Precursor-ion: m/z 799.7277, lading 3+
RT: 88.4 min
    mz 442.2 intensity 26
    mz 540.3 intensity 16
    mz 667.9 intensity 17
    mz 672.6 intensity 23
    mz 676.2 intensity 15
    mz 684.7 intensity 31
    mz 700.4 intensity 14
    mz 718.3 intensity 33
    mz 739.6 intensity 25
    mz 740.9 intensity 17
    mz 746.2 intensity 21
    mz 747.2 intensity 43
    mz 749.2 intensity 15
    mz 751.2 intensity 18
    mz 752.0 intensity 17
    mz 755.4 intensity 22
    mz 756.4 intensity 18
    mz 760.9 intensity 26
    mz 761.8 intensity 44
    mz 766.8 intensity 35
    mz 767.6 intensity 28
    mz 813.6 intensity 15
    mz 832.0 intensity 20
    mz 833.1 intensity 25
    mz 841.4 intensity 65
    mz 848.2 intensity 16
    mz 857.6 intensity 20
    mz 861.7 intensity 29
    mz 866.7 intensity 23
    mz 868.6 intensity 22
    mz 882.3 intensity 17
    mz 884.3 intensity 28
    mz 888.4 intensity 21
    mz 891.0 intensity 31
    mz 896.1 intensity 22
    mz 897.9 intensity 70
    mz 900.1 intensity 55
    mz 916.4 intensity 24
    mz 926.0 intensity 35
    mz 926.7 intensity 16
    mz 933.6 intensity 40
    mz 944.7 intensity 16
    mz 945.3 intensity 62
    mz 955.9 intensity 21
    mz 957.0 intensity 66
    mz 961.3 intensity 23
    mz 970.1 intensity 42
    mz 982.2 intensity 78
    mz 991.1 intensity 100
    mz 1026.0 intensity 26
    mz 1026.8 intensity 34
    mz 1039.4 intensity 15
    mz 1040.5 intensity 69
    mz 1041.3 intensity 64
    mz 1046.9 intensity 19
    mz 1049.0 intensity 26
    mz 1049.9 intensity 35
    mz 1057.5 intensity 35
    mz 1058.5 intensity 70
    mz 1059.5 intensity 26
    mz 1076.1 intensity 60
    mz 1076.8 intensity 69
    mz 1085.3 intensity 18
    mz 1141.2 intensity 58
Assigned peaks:
676.2,y6+
747.2,y7+
761.8,y20+++
861.7,b15++
884.3,y8+
955.9,y17++
991.1,b17++
1039.4,b9+
1040.5,b18++
1049.0,y18++
1076.1,b19++
ID: DNAWLPRGELMETHAKMVAEV
Certainty: 99%
Lower-ranked matches: none in contention
Monoisotopic mass: 2396.1617 Da; Precursor error: -0.2 ppm; Matched intensity: 21%; Protein's organism: Schizosaccharomyces pombe; Measured neutral mass: 2396.161 Da; Order not shown by the fragments: N2-A3, L5-E9, L10-T13, K16-M17, E20-V21

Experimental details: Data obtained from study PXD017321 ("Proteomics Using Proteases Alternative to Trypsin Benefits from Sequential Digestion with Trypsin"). The sample was prepared from Schizosaccharomyces pombe OY26. Sample details: strain: oy26; material: whole cell lysate; extract: in-gel digest with AspN. The proteins were cleaved with Asp-N. Note that the data were acquired on LTQ Orbitrap Elite with CID fragmentation. Fragment tolerance: 0.5 m/z.